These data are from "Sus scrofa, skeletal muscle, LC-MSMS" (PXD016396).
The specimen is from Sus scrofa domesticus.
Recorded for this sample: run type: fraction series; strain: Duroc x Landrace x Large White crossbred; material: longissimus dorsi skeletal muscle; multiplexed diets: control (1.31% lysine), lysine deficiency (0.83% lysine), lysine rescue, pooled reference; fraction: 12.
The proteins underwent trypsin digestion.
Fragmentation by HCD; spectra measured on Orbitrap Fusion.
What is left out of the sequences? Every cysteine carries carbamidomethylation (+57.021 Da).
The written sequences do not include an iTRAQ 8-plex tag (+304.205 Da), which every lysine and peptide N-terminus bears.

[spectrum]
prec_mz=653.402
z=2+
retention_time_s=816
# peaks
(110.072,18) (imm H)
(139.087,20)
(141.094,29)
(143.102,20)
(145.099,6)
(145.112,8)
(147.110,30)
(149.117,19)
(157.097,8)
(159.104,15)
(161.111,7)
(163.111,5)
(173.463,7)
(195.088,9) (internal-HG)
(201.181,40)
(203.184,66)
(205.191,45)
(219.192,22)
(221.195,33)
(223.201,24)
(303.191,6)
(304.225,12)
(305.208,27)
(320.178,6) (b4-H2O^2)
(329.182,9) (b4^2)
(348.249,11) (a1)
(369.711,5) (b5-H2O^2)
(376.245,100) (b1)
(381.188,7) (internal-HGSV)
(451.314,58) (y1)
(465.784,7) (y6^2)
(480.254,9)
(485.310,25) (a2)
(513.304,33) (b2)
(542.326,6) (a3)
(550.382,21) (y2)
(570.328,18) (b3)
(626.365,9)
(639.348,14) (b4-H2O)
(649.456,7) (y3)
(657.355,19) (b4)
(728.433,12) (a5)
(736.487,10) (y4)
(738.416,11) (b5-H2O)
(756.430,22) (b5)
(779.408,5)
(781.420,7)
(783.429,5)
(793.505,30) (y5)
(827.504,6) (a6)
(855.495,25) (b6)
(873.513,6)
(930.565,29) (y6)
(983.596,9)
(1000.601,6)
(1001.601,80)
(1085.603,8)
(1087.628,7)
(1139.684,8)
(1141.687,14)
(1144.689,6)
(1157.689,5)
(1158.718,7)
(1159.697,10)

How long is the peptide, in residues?
A total of 7 residues.

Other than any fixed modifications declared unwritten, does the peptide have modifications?
None.

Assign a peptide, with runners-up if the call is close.
AHGSVVK 0.99

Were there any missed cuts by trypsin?
No site was missed.

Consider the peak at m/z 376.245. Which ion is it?
The peak at m/z 376.245 comes from b1, that is, the first residue (A), charge 1+.

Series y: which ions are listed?
y1, y2, y3, y4, y5 and y6.

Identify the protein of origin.
Cytochrome c oxidase subunit 4 (A0A8D0PYB0), residues 23 to 29 (not unique: other genes encoding it, 5).